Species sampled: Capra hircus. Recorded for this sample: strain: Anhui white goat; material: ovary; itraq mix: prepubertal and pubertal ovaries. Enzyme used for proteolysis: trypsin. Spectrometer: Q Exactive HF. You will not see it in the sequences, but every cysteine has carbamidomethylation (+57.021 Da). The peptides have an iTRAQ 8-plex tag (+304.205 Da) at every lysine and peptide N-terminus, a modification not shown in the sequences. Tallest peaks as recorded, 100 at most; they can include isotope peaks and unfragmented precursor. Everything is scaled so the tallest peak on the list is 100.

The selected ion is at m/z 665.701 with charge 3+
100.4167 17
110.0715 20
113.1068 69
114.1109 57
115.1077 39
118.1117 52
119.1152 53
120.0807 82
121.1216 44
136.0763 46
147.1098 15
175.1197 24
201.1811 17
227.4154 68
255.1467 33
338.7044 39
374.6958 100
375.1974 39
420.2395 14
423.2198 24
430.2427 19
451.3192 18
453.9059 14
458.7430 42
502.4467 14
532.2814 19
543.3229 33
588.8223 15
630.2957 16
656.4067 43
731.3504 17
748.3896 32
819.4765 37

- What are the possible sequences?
  RDGDPAFLYLLSAPR [high]

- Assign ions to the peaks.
  * 113.1068 = reporter
* 114.1109 = reporter
* 115.1077 = reporter
* 118.1117 = reporter
* 119.1152 = reporter
* 121.1216 = reporter
* 136.0763 = imm Y
* 175.1197 = y1
* 255.1467 = y2-NH3
* 374.6958 = b4^2
* 375.1974 = b4^2+i
* 423.2198 = b5^2
* 430.2427 = y4
* 458.7430 = b6^2
* 532.2814 = b7^2
* 543.3229 = y5
* 588.8223 = b8^2
* 656.4067 = y6
* 731.3504 = b4-NH3
* 748.3896 = b4
* 819.4765 = y7

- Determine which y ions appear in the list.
  y1, y4, y5, y6 and y7.